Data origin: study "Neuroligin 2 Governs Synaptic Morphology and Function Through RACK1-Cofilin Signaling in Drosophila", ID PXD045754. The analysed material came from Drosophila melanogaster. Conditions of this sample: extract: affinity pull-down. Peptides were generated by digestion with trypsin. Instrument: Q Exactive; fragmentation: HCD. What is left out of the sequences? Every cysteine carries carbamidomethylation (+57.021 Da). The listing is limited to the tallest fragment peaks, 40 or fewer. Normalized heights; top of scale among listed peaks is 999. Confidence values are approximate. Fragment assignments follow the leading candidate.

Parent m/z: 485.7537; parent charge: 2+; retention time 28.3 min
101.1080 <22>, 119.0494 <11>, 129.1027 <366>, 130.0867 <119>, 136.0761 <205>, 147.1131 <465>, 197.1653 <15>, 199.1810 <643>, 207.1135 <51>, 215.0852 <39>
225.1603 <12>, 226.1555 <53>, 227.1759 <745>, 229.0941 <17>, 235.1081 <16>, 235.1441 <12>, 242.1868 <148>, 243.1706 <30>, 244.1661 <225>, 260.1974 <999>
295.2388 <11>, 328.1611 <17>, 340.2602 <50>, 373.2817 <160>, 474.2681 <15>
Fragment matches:
147.1131	y1+ +K
474.2681	y4+ +NNV
235.1081	b2+ +YA
129.1027	y1-H2O+
130.0867	y1-NH3+
207.1135	a2+
101.1080	K immonium
136.0761	Y immonium
Peptide call: YAYVNNVK, probability 0.90
Mods: none
Calculated monoisotopic mass: 969.4920 Da
Cleavages seen: 3 of 7
Measured neutral mass: 969.493 Da
Stretches of unproven order: Y1-A2, Y3-V4, N5-V7